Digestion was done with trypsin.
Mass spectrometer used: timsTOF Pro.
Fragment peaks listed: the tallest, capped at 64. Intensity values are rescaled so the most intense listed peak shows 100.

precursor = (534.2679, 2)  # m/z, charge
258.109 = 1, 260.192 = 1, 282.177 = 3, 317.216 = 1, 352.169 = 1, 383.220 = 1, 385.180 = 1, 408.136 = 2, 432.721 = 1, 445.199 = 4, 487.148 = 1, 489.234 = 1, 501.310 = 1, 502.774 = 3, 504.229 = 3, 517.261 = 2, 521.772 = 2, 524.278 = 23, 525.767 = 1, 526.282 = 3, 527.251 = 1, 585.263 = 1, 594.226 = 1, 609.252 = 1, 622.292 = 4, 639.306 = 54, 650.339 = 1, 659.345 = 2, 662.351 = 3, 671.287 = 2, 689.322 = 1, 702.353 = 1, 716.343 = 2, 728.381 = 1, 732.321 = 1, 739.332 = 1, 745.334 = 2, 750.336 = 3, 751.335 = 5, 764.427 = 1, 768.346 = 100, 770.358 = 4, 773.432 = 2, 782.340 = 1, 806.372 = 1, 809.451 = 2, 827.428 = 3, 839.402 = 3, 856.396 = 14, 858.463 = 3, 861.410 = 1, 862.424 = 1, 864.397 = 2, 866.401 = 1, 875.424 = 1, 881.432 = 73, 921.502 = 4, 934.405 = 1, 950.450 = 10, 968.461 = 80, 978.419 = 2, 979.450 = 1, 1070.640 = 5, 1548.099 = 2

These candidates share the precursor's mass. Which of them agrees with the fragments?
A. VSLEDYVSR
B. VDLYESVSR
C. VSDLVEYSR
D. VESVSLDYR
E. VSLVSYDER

Choice A (VSLEDYVSR). Count the b and y ions that match: 5 for A, 1 for B, 2 for C, 1 for D and 3 for E.

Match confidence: firm, 99%
Fragment annotation: y4 524.278, y5 639.306, y6 768.346, y7 881.432, y8 968.461, y6-H2O 750.336, y7-NH3 864.397, y8-H2O 950.450, b3-H2O 282.177, int(EDY) 408.136